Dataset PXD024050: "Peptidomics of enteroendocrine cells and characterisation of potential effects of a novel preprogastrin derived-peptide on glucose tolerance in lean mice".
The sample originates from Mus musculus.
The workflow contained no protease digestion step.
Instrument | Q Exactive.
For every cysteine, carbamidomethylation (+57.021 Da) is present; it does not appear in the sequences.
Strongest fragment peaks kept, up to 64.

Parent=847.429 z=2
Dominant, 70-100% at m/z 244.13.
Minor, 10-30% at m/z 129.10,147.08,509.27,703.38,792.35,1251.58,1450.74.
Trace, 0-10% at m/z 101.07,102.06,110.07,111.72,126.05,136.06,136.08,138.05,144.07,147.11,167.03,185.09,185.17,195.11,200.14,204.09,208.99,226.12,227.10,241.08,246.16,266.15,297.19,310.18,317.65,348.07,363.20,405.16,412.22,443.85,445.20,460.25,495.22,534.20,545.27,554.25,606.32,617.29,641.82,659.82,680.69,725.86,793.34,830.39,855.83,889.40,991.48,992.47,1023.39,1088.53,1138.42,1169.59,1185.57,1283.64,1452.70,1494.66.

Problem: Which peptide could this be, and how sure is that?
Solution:
1. AKPPPGGEQEPPPPAPQ [secure]

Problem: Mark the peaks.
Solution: y1 147.08; y2 244.13; y4 412.22; y5 509.27; y6 606.32; y7 703.38; b2 200.14; b3 297.19; b10 991.48; b11 1088.53; b12 1185.57; b13^2+ 641.82; b15 1450.74; b15^2+ 725.86; y2-18 226.12; y2-17 227.10; internal-PP 195.11; internal-PPA 266.15; internal-PPPA 363.20; internal-PPPPA 460.25; imm Q 101.07; imm E 102.06

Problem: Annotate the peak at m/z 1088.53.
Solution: The ion at m/z 1088.53 is b11, corresponding to the first 11 residues (AKPPPGGEQEP), charge 1+.